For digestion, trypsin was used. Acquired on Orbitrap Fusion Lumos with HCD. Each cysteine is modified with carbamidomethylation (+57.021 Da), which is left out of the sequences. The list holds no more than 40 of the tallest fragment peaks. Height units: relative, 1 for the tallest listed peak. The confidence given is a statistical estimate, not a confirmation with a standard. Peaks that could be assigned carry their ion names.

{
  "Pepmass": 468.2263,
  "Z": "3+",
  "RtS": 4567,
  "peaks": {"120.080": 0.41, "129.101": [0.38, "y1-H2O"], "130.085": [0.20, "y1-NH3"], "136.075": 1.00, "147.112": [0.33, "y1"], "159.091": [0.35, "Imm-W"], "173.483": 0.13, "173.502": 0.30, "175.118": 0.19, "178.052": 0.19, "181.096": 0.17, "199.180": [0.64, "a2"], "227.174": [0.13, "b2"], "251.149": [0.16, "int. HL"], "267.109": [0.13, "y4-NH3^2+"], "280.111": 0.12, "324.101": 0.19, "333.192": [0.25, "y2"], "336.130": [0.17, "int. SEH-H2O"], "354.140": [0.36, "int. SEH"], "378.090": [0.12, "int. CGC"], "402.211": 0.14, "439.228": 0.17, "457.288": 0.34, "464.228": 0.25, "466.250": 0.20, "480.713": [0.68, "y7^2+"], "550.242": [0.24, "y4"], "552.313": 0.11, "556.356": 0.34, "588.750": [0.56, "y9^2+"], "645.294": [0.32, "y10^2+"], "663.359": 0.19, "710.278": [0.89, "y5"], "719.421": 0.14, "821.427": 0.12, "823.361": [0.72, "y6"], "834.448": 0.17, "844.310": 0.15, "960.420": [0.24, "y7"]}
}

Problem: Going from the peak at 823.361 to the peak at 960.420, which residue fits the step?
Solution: It works out to 137.059, which fits histidine (H) (residue mass 137.059).

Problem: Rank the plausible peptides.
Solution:
- ILSEHLCGCWK [confident]

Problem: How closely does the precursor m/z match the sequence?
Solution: m/z calculated: 468.2251. Resulting error: +2.7 ppm.